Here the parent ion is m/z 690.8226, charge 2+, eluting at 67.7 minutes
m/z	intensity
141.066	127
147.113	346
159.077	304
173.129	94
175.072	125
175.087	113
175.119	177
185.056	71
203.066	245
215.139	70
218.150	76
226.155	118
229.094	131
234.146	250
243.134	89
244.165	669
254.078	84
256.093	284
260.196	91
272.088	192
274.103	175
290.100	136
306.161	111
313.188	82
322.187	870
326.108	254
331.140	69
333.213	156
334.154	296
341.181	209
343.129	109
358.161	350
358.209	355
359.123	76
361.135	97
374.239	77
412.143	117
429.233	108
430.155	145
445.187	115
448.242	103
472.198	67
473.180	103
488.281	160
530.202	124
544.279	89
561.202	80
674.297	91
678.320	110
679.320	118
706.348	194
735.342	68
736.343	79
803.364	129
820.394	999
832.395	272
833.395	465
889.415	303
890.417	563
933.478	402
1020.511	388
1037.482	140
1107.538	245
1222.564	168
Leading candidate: ASDSSINW[Dioxidation]NNLK (90%)
PTMs: dioxidation on W8 | Formula: C57H89N17O23 | Intensity explained: 36% | Bonds covered: 10 of 11 | Neutral mass: 1379.631 Da | Order not shown by the fragments: A1-S2
Fragment annotation:
141.066	127	b2-H2O
147.113	346	y1
159.077	304	b2
173.129	94	?
175.072	125	?
175.087	113	?
175.119	177	?
185.056	71	?
203.066	245	?
215.139	70	?
218.150	76	?
226.155	118	?
229.094	131	?
234.146	250	?
243.134	89	?
244.165	669	?
254.078	84	?
256.093	284	b3-H2O
260.196	91	y2
272.088	192	internal-SDS-H2O
274.103	175	b3
290.100	136	internal-SDS
306.161	111	?
313.188	82	?
322.187	870	?
326.108	254	?
331.140	69	?
333.213	156	?
334.154	296	?
341.181	209	?
343.129	109	?
358.161	350	?
358.209	355	?
359.123	76	?
361.135	97	b4
374.239	77	y3
412.143	117	?
429.233	108	?
430.155	145	b5-H2O
445.187	115	?
448.242	103	?
472.198	67	?
473.180	103	?
488.281	160	y4
530.202	124	?
544.279	89	?
561.202	80	internal-NW[Dioxidation]NN
674.297	91	?
678.320	110	?
679.320	118	?
706.348	194	y5
735.342	68	?
736.343	79	?
803.364	129	y6-NH3
820.394	999	y6
832.395	272	?
833.395	465	?
889.415	303	?
890.417	563	?
933.478	402	y7
1020.511	388	y8
1037.482	140	?
1107.538	245	y9
1222.564	168	y10

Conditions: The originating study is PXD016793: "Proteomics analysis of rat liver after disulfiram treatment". Biological source: Rattus norvegicus. Recorded for this sample: strain: Sprague-Dawley; material: liver; treatment: disulfiram; dose: 100 mg/kg body weight; medium: standard diet; time: 12 weeks. Enzymatic digestion was performed using trypsin. Run on Q Exactive, fragmented with HCD.